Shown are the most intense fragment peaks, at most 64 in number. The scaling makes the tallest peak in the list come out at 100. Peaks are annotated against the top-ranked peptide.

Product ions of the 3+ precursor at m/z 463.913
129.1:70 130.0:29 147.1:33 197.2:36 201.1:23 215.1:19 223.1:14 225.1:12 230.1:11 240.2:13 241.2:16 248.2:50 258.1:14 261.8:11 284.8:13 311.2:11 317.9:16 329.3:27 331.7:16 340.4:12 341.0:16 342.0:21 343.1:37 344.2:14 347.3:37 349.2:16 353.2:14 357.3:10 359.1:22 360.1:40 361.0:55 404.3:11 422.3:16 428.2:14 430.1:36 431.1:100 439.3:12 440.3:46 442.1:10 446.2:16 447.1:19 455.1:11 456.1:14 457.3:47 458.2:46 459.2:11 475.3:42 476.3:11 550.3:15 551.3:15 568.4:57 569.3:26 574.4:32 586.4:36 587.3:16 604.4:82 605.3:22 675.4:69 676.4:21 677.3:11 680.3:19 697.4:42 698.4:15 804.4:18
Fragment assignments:
- 147.1: y1
- 248.2: y2
- 347.3: y3
- 475.3: y4
- 604.4: y5
- 675.4: y6
- 804.4: y7
- 574.4: y10 2+
- 586.4: b5
- 129.1: y1-H2O
- 353.2: b3-H2O
- 440.3: b4-H2O
- 568.4: b5-H2O
- 349.2: b6-H2O 2+
- 215.1: a2
- 329.3: y3-H2O or y6-H2O 2+
- 476.3: y4 iso1
- 605.3: y5 iso1
- 676.4: y6 iso1
Matches:
1) EIKSQEAEQVTK 99%
Mods: none | Formula: C58H100N16O23 | Share of listed intensity explained: 42% | Precursor neutral mass: 1388.717 Da

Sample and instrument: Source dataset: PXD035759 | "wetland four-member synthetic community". Proteins were digested with trypsin. Instrument = LTQ Orbitrap Elite; fragmentation = HCD. Fragments were measured at unit resolution, so match them within 0.5 m/z.